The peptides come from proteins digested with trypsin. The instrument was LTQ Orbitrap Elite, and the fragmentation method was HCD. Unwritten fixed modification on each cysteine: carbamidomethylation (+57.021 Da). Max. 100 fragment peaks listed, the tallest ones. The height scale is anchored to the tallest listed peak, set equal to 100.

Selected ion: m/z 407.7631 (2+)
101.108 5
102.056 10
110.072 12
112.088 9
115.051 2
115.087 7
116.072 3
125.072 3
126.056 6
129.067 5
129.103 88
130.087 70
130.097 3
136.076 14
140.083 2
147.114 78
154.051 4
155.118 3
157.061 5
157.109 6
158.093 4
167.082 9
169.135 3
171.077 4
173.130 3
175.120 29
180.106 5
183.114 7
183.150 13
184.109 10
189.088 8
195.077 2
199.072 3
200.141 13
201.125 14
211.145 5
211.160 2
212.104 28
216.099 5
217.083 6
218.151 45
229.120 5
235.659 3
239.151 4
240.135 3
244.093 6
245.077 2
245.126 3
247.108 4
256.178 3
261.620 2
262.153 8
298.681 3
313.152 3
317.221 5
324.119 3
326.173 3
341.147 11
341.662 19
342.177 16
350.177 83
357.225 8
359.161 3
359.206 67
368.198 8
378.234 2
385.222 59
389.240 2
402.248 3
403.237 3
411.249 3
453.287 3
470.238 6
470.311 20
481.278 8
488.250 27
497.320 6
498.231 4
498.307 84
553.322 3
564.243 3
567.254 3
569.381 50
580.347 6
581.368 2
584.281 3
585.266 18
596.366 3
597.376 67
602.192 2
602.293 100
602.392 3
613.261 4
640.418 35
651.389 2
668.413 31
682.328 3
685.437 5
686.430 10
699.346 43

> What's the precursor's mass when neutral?
813.512 Da, i.e. (m/z − 1.00728) × 2.

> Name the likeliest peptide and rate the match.
1) RVEIVAK, probability 99%

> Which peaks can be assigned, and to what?
y1 = 147.11 | y2 = 218.15 | y3 = 317.22 | b2 = 256.18 | b3 = 385.22 | b4 = 498.31 | b5 = 597.38 | b6 = 668.41 | y1-H2O = 129.10 | y1-NH3 = 130.09 | y2-H2O = 200.14 | y2-NH3 = 201.13 | b2-NH3 = 239.15 | b3-NH3 = 368.20 | b4-NH3 = 481.28 | b5-NH3 = 580.35 | b6-NH3 = 651.39 | a3 = 357.23 | a4 = 470.31 | a5 = 569.38 | a6 = 640.42 | imm K = 101.11 | imm E = 102.06 | imm R-NH3 = 112.09
Likely also present: LPNEPSR (2+, m/z 406.72): y1 = 175.12 | b2 = 211.15 | y2 = 262.15 | y3 = 359.21 | y4 = 488.25 | y5 = 602.29 | y6 = 699.35